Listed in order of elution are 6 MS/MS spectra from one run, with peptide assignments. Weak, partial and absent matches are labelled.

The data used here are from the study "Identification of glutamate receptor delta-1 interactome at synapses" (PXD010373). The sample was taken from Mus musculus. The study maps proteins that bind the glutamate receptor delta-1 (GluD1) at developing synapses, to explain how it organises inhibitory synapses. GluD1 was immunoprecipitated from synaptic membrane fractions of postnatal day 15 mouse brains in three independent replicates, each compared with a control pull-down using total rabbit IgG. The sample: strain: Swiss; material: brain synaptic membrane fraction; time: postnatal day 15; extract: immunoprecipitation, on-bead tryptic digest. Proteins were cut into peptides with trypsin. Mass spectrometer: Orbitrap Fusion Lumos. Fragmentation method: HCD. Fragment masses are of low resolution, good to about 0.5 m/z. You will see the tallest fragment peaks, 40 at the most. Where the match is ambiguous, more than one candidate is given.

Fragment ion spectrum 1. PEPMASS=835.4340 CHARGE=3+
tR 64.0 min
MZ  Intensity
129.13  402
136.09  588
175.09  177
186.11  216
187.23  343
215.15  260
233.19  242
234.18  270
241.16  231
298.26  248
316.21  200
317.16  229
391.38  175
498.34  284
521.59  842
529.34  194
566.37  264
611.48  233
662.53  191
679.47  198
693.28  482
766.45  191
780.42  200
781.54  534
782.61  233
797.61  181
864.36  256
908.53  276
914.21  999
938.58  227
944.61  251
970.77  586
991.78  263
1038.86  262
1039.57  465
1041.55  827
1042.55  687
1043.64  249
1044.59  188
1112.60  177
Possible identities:
1) AGGMVLVKGEGLYADPYGLLHEGR as its M+2 isotope, near certain, 99%
Mods: none
Formula: C112H176N30O33S
Peak labels: b2 at 129.13; Y immonium at 136.09; y1 at 175.09; b3 at 186.11; y2-NH3 at 215.15; b4 at 317.16; y7^2 at 391.38; y4 at 498.34; y9^2 at 521.59; b6 at 529.34; y5 at 611.48; y7 at 781.54; y7 M+1 at 782.61; y8 at 944.61; y9 at 1041.55; y9 M+1 at 1042.55; b12 at 1112.60

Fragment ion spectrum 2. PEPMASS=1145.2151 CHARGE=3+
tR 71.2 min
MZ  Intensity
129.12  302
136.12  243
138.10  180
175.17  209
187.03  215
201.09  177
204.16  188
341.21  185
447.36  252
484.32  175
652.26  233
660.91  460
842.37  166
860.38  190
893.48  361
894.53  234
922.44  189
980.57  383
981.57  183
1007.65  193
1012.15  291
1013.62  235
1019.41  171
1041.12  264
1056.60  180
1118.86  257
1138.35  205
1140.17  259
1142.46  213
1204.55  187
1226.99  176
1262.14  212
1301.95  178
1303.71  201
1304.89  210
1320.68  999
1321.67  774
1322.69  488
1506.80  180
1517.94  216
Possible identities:
1) VTDSNDNNPVFGESTYSVSVPENSPPNTPVIR as its M+1 isotope, very likely, 90%
Mods: none
Formula: C147H226N40O55
Peak labels: Y immonium at 136.12; y1 at 175.17; b2 at 201.09; y8^2 at 447.36; y4 at 484.32; y12^2 at 660.91; b8-H2O at 842.37; b8 at 860.38; y8 at 893.48; y8 M+1 at 894.53; y9 at 980.57; y9 M+1 at 981.57; b19^2 at 1007.65; y19-H2O^2 at 1013.62; b10 at 1056.60; b23^2 at 1226.99; y12-NH3 at 1303.71; y12 at 1320.68; y12 M+1 at 1321.67; y14 at 1506.80

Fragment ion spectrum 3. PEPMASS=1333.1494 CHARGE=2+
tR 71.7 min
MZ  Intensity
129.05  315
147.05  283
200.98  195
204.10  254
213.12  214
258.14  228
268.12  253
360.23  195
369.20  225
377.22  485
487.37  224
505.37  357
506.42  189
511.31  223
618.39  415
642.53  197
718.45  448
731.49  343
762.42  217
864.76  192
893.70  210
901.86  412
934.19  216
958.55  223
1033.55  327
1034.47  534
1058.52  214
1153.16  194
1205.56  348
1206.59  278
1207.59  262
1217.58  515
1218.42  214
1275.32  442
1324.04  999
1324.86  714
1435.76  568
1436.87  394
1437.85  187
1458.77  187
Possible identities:
1) DDEVFRTAVGDLNQNEEILQTEK as its M+2 isotope, very likely, 95%
Mods: none
Formula: C112H179N31O44
Peak labels: y1-H2O at 129.05; y1 at 147.05; b2-H2O at 213.12; y2-H2O at 258.14; b3 or y3-NH3 at 360.23; y3 at 377.22; y4-H2O at 487.37; y4 at 505.37; y5 at 618.39; y6 at 731.49; b6 at 762.42; b9 at 1033.55; b11 at 1205.56; b11 M+1 at 1206.59; y21^2 at 1217.58; precursor-NH3^2 at 1324.04; y12 at 1458.77

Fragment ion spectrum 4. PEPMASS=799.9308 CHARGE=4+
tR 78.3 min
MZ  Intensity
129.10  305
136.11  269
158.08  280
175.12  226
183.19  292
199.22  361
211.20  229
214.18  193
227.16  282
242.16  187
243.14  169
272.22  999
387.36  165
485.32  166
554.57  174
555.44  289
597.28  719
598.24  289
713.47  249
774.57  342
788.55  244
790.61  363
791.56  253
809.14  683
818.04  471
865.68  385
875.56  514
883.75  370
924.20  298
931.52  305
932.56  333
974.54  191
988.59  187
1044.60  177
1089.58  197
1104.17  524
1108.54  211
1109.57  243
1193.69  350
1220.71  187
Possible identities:
1) AVRDTLLASHPSAEVSIVQMDVSSLQSVVR as its M+2 isotope, very likely, 90%
Mods: none
Formula: C136H232N40O46S
Peak labels: y1-NH3 at 158.08; y1 at 175.12; b5^2 at 272.22; b15^2 at 774.57; y7 at 788.55; b16-H2O^2 at 809.14; b16^2 at 818.04; y8 at 875.56; b18^2 at 924.20; y9 at 974.54; b20-H2O^2 at 1044.60; y10 at 1089.58; y11 at 1220.71

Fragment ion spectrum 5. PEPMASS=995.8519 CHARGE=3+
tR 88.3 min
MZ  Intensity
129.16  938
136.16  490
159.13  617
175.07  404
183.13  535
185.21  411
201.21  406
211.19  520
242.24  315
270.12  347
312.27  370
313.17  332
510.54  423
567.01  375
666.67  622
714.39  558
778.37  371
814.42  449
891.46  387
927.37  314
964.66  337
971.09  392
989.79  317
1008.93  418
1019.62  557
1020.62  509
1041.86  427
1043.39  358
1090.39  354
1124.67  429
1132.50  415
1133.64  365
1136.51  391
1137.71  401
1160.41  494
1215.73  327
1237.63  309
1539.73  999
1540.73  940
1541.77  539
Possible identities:
1) KIPPANGQAAAIQALPTDWLIYDEMTR as its M+2 isotope, very likely, 85%
2) something else, long shot, 15%
Mods: none
Formula: C134H211N35O40S
Peak labels: Y immonium at 136.16; W immonium at 159.13; y1 at 175.07; b2 at 242.24; b11^2 at 510.54; b12^2 at 567.01; b14^2 at 666.67; y6 at 814.42; y7 at 927.37; b11 at 1019.62; b12 at 1132.50; b12 M+1 at 1133.64; y12 at 1539.73; y12 M+1 at 1540.73

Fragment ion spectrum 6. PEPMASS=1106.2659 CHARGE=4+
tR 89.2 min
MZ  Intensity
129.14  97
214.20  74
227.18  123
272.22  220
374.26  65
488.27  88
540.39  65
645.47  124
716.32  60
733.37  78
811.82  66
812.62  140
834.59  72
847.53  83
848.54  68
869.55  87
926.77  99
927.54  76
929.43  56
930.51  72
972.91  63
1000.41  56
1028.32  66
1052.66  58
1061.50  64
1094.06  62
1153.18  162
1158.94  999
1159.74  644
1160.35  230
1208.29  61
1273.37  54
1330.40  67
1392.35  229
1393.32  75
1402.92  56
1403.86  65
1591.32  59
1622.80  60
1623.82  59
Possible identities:
1) VNPEFNMNPPVMDQFNMNLDQHLAPQEHMQNLPFEPR as its M+3 isotope, likely, 75%
2) something else, long shot, 25%
Peak labels: b2 at 214.20; y2 at 272.22; y5 at 645.47; y13^2 at 811.82; y14^2 at 847.53; b8-NH3 at 929.43; y8 at 1000.41; y29^3 at 1158.94; y21^2 at 1273.37; y22^2 at 1330.40; y35^3 at 1402.92; y23^2 at 1403.86; y13 at 1622.80; y13 M+1 at 1623.82